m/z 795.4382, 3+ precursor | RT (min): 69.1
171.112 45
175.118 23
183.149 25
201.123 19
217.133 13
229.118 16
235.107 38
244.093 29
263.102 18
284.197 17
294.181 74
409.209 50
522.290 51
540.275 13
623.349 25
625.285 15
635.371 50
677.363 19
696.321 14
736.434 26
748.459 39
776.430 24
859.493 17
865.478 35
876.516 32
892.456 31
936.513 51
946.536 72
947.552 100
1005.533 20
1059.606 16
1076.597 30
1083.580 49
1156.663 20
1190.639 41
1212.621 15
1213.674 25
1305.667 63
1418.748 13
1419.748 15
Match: ISIGSNVLVC[Carbamidomethyl]GAGPIGLVNLMTAK
Conf.: 90%
Modified residues: carbamidomethylation on C10
Chemical formula: C104H182N28O31S2
Theoretical neutral mass: 2383.2967 Da
Precursor error: -1.7 ppm
Explained intensity: 16%
Cleavages seen: 5 of 23
Observed mass: 2383.293 Da
Termini: one end was not made by the enzyme
Peak labels:
946.536: y9
1083.580: y22-H2O^2
776.430: y7
1156.663: y11
677.363: y6
201.123: b2

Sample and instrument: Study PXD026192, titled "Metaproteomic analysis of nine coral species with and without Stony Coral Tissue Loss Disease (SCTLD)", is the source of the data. Recorded for this sample: organism: Meandrina meandrites; material: coral nubbin (tissue with skeleton). Proteins were cut into peptides with trypsin. Mass spectrometer used: Orbitrap Fusion Lumos.